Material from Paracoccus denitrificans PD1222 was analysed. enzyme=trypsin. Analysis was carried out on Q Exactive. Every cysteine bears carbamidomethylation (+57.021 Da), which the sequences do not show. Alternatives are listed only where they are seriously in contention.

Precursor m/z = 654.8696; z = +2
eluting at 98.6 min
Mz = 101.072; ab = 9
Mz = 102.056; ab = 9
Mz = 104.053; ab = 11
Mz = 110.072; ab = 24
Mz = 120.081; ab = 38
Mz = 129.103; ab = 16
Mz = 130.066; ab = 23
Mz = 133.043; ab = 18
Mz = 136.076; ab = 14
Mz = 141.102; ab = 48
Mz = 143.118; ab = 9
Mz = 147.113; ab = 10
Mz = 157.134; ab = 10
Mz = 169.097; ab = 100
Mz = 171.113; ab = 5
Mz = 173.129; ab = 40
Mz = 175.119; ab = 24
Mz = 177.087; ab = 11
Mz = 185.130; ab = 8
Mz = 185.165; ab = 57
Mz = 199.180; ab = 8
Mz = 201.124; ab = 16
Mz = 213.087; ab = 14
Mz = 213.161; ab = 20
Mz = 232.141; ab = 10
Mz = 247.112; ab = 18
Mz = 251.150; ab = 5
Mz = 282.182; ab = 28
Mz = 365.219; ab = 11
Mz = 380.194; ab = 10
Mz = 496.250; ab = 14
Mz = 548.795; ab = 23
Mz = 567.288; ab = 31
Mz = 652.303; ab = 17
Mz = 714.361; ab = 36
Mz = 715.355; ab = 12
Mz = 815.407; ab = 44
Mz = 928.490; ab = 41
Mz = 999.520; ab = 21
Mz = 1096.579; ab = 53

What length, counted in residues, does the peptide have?
Number of residues: 12.

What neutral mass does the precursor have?
It comes to 1307.725 Da, via (m/z − 1.00728) × 2.

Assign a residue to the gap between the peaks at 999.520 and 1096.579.
The residue matching the gap of 97.059 is proline (P), residue mass 97.053.

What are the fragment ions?
120.081 imm. F, 141.102 internal-PA-CO, 157.134 internal-AL-CO, 169.097 internal-PA, 175.119 y1+, 185.130 internal-AL, 185.165 a2+, 213.161 b2+, 282.182 internal-PAL, 496.250 y4+, 548.795 y10++, 567.288 y5+, 714.361 y6+, 815.407 y7+, 928.490 y8+, 999.520 y9+, 1096.579 y10+

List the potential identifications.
{"IVPALTFAFSSR": "99%"}

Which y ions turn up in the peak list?
y1, y4, y5, y6, y7, y8, y9 and y10.

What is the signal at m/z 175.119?
m/z: 175.119 | Ion: y1+ | Description: the last residue (R), charge 1+

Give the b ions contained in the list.
b2.

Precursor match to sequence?
Error +0.7 ppm vs. calculated m/z 654.8692.